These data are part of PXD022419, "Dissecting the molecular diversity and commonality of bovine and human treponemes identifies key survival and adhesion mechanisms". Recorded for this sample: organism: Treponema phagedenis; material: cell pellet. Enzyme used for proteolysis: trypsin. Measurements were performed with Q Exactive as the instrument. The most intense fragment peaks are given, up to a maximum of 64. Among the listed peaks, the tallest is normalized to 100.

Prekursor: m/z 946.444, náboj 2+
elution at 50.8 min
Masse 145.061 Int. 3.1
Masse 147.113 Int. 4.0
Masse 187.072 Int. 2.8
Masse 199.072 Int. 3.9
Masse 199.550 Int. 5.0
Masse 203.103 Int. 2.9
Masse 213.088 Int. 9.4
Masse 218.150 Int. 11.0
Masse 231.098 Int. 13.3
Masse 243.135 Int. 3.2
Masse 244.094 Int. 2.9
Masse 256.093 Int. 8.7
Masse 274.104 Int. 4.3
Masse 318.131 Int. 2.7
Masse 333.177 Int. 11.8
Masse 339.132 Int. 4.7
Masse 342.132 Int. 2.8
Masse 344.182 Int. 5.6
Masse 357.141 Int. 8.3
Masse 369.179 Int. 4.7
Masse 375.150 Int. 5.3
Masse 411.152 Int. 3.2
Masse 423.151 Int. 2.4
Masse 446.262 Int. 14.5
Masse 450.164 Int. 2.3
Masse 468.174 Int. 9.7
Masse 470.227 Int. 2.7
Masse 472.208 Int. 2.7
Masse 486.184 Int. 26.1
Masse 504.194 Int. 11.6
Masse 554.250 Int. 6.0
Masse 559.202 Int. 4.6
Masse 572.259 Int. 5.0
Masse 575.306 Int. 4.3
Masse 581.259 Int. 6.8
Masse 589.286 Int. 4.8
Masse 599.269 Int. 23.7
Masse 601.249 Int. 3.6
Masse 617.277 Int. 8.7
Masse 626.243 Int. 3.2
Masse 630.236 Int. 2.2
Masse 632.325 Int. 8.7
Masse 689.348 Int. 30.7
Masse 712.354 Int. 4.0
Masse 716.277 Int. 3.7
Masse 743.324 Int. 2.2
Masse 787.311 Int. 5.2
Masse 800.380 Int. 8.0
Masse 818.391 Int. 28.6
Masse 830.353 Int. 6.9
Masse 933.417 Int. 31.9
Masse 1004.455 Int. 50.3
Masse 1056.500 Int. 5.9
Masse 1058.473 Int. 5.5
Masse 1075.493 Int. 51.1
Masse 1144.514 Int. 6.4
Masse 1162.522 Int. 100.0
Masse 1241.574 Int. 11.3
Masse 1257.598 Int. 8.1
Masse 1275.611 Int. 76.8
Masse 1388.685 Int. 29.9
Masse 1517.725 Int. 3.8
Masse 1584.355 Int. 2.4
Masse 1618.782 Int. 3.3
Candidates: {"GSETEILSAADEGGELDAK": "99%"}
PTMs: none
Intensity explained: 85%
Cleavages seen: 17 of 18
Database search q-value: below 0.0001
Protein: Uncharacterized protein (FUT82_13820, A0A0B7GT47)
Location: 61-79
Neutral mass: 1890.873 Da
Fragment annotation: 145.061 is b(2), 147.113 is y(1), 187.072 is internal-AD, 203.103 is internal-ET-CO, 213.088 is internal-ET-H2O, 218.150 is y(2), 231.098 is internal-ET, 243.135 is internal-EI, 244.094 is internal-EGG, 256.093 is b(3)-H2O, 274.104 is b(3), 318.131 is internal-SET, 333.177 is y(3), 344.182 is internal-TEI, 357.141 is b(4)-H2O, 375.150 is b(4), 446.262 is y(4), 486.184 is b(5)-H2O, 504.194 is b(5), 575.306 is y(5), 589.286 is a(6), 599.269 is b(6)-H2O, 617.277 is b(6), 632.325 is y(6), 689.348 is y(7), 712.354 is b(7)-H2O, 800.380 is y(8)-H2O, 818.391 is y(8), 933.417 is y(9), 1004.455 is y(10), 1058.473 is y(11)-NH3, 1075.493 is y(11), 1144.514 is y(12)-H2O, 1162.522 is y(12), 1257.598 is y(13)-H2O, 1275.611 is y(13), 1388.685 is y(14), 1517.725 is y(15), 1618.782 is y(16)